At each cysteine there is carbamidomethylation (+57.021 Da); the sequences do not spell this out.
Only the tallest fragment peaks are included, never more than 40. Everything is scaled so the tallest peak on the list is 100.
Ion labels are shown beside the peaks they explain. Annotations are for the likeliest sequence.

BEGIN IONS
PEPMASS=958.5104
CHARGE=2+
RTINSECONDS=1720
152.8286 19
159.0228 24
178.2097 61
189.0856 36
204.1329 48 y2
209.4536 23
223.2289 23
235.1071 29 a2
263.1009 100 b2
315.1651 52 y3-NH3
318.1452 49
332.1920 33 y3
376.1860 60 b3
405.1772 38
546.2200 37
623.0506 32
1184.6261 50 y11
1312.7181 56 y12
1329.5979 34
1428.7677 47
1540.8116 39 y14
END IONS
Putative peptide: FDILDKNERPAATLQGK
Conf.: 0.90
Molecular formula: C84H138N24O27; Theoretical neutral mass: 1915.0163 Da; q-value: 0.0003; Source protein: Scramblase family protein (Fjoh_5036, A5F9T2); Residues: 112-128; Species: Flavobacterium johnsoniae; Order taken from the database: F1-D2, L4-D5, N7-L14, G16-K17

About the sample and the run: The sample was prepared from Flavobacterium johnsoniae UW101. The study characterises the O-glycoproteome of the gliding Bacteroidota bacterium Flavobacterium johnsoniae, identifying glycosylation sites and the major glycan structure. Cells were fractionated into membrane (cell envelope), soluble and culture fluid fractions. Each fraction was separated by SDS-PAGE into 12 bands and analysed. Recorded for this sample: strain: UW101; material: soluble fraction; extract: SDS-PAGE gel bands, trypsin digest. Peptides were produced with trypsin as the protease. Instrument | Orbitrap Fusion Lumos.